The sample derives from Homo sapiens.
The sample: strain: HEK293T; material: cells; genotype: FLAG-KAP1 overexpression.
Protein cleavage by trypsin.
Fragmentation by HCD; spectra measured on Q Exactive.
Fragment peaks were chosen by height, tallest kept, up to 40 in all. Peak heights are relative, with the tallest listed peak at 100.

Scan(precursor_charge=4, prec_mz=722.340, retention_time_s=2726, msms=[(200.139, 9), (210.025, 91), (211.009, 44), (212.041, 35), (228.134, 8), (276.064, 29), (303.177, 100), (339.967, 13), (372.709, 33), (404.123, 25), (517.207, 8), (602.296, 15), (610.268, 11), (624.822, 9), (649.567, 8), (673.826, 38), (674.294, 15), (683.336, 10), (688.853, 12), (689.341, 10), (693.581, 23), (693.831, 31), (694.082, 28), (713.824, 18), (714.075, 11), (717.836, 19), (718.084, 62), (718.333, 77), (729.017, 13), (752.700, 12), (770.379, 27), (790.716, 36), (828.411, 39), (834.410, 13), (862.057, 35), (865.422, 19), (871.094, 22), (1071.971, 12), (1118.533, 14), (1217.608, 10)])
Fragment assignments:
  303.177 y2
  718.333 precursor-17(4+) iso1
  718.084 precursor-17(4+)
  828.411 y20(3+)
  790.716 y19(3+)
  862.057 b21(3+)
  372.709 y6(2+)
  693.831 y22(4+) iso1
  276.064 b2
  694.082 y22(4+) iso2
  770.379 y12(2+)
  404.123 b3
  693.581 y22(4+)
  871.094 y21(3+)
  717.836 precursor-18(4+)
  674.294 b11(2+)
  602.296 y14(3+)
  729.017 y17(3+)
  834.410 y13(2+)
  752.700 y18(3+)
  1071.971 b17(2+)
  688.853 y11(2+)
  610.268 b10(2+)
  683.336 y16(3+)
  624.822 y10(2+)
  200.139 internal LN-28
  228.134 internal LN
  517.207 b4
Proposed peptide: DC(cam)QLNAHKDHQYQFLEDAVRN(deam)QR
Confidence in the match: 0.95
Next best: none
Modifications: carbamidomethylation on C2 and deamidation on N21
Theoretical neutral mass: 2885.3263 Da
Matched intensity: 70%
Protein's organism: Homo sapiens
Observed mass: 2885.331 Da
Stretches of unproven order: K8-D9, F14-D17, A18-N21, Q22-R23